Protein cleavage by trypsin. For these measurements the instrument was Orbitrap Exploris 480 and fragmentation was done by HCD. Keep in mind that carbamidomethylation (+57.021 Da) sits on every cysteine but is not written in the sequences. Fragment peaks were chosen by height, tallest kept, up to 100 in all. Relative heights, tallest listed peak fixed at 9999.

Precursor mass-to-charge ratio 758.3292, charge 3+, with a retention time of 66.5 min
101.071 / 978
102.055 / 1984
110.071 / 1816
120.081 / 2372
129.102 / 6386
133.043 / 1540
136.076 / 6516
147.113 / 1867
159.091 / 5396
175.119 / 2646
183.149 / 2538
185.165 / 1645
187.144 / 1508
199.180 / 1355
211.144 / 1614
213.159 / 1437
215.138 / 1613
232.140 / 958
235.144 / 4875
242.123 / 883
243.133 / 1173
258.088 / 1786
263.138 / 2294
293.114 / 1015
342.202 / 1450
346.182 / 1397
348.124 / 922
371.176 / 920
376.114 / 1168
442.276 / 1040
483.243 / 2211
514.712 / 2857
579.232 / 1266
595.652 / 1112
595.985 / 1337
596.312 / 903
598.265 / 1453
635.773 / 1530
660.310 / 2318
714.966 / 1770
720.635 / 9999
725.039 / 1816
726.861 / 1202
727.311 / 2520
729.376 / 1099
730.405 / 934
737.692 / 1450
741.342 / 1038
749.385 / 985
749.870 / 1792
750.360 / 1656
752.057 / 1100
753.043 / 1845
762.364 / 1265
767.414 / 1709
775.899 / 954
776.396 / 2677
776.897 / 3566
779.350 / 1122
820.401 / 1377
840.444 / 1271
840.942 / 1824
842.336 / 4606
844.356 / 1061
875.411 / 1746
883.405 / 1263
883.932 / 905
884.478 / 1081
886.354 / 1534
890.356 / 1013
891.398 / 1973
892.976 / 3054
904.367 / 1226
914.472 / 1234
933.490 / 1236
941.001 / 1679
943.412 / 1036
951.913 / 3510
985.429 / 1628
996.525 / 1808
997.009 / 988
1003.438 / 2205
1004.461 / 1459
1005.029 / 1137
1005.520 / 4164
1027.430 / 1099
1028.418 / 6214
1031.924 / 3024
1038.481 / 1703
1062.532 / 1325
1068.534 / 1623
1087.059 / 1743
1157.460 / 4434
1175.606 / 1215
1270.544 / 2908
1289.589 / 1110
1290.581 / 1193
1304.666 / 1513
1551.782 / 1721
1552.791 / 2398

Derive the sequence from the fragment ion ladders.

Neutral precursor mass: 2271.966 Da, from m/z 758.3292 at charge 3+.

The y series goes from the C-terminus, and its starting value is water plus a proton (19.018):
y1 175.119: +156.101 = R
y2 232.140: +57.021 = G
y3 346.182: +114.042 = N
y4 483.243: +137.061 = H
y5 598.265: +115.022 = D
y6 727.311: +129.046 = E
y7 842.336: +115.025 = D
y8 1028.418: +186.082 = W
y9 1157.460: +129.042 = E
y10 1270.544: +113.084 = L/I
End of the y ladder to MH+: 1002.43 = an unresolved gap

b series read N-terminus first; origin at a proton (1.007):
b2 211.144: +210.137 = a gap that fits L/I + P (order open)
b3 371.176: +160.032 = C(+57.02)
b 904.367: +533.191 = an unresolved gap
b 1003.438: +99.071 = V

These singly charged ions give only part of the sequence: [210.137 Da]C[533.191 Da]VLEWDEDHNGR. Each L may be isoleucine.

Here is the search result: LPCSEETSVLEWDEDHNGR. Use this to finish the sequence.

Gap 210.137 -> LP (210.137)
Gap 533.191 -> SEETS (533.197)
Its calculated mass is 2271.970 Da, and the precursor gives 2271.966.

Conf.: firm
Fragment annotation: 102.055 is imm E, 110.071 is imm H, 133.043 is imm C(cam), 159.091 is imm W, 175.119 is y1, 183.149 is a2, 211.144 is b2, 232.140 is y2, 242.123 is y4^2+, 342.202 is internal-VLE, 346.182 is y3, 371.176 is b3, 483.243 is y4, 514.712 is y8^2+, 579.232 is y9^2+, 598.265 is y5, 635.773 is y10^2+, 720.635 is y18^3+, 727.311 is y6, 779.350 is y13^2+, 842.336 is y7, 886.354 is b8-H2O, 904.367 is b8, 951.913 is y16^2+, 985.429 is b9-H2O, 1003.438 is b9, 1028.418 is y8, 1031.924 is y17^2+, 1157.460 is y9, 1270.544 is y10